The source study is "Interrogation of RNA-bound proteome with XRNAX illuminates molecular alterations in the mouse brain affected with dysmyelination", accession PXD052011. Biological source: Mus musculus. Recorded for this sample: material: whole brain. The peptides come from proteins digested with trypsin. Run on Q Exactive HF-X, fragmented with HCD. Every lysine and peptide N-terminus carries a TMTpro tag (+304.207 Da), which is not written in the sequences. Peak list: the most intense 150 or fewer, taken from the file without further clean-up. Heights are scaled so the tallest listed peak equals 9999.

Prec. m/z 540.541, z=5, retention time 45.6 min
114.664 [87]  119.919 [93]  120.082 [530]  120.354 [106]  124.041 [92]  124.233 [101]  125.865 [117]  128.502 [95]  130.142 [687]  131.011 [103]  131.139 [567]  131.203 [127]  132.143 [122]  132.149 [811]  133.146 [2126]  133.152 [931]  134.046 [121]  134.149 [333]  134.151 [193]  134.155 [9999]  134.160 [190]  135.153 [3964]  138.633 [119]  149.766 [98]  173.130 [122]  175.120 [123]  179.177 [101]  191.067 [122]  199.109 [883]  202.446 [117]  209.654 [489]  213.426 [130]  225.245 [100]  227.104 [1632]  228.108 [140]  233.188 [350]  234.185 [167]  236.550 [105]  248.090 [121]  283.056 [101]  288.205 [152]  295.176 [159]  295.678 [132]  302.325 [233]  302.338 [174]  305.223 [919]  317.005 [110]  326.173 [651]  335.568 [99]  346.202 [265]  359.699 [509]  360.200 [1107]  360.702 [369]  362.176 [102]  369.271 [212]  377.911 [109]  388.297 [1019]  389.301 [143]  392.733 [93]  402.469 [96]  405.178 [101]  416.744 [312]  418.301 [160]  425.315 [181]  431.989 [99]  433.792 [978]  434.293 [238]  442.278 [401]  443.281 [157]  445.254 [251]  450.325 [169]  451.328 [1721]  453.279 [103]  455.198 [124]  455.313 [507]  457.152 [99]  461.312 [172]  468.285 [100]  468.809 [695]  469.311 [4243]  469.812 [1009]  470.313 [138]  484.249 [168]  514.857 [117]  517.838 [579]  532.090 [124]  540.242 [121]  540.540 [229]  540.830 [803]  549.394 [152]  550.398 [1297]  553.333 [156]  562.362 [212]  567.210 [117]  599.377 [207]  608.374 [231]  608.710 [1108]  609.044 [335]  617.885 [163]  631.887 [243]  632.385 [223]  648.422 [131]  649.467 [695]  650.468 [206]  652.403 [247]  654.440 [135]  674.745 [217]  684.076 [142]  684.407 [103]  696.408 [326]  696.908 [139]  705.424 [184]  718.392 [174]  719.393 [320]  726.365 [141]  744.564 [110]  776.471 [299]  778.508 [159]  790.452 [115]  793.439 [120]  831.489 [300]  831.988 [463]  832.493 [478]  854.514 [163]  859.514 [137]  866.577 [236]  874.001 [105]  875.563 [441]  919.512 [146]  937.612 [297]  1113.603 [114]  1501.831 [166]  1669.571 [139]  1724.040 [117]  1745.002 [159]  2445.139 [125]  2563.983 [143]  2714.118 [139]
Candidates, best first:
1. KEAPPMEKPEVVK (confidence 99%)
Chemical formula: C98[13C]28H212N20[15N]8O32S
Calculated mass: 2697.6245 Da
Bonds covered: 11 of 12
From protein: Small ribosomal subunit protein uS19 (Rps15, P62843)
Observed mass: 2697.669 Da
Residues the ladder does not order: P5-M6
Peak labels: 134.16: reporter, 469.31: b3²⁺, 135.15: reporter, 133.15: reporter, 451.33: y1, 550.40: y2, 608.71: b8³⁺, 469.81: b3²⁺+i, 433.79: b2²⁺, 133.15: reporter, 132.15: reporter, 649.47: y3, 130.14: reporter, 517.84: b4²⁺, 131.14: reporter, 875.56: y5, 609.04: b8³⁺+i, 134.15: reporter, 696.41: b7²⁺, 937.61: b3, 631.89: b6²⁺, 434.29: b2²⁺+i, 866.58: b2, 540.54: p⁵⁺, 632.39: b6²⁺+i, 369.27: b1²⁺, 650.47: y3+i, 134.15: reporter, 134.16: reporter, 778.51: y4, 684.08: b10³⁺, 696.91: b7²⁺+i, 470.31: b3²⁺+2i, 654.44: y6²⁺, 132.14: reporter, 684.41: b10³⁺+i